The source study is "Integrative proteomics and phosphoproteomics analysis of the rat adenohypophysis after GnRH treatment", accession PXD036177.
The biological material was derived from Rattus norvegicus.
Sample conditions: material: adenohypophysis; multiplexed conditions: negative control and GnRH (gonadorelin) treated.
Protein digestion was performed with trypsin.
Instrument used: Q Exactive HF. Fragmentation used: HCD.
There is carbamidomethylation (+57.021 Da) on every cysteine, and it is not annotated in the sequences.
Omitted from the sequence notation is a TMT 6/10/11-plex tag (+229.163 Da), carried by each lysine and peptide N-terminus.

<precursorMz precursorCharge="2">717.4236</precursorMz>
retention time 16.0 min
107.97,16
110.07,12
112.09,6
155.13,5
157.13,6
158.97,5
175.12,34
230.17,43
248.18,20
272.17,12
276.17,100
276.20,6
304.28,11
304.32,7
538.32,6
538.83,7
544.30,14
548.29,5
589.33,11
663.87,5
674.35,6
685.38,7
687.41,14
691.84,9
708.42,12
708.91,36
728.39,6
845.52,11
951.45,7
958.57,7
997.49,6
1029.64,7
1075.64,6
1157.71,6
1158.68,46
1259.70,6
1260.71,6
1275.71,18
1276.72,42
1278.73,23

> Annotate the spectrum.
175.12,y1 +R
276.17,y2 +T
589.33,y5 +IAE
1075.64,y7 +KE
538.32,y7²⁺
845.52,b3 +EKE
1029.64,b5 +IA
1158.68,b6 +E
708.42,precursor-H2O²⁺
708.91,precursor-NH3²⁺
112.09,Imm-R-NH3
230.17,tag ion

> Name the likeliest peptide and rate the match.
  EKEIAETR | good

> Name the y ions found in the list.
y1, y2, y5 and y7.

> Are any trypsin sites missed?
1, C-terminal to K2.

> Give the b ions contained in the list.
b3, b5 and b6.

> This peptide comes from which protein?
Nucleoprotein TPR (Tpr, F1MA98), residues 1206 to 1213.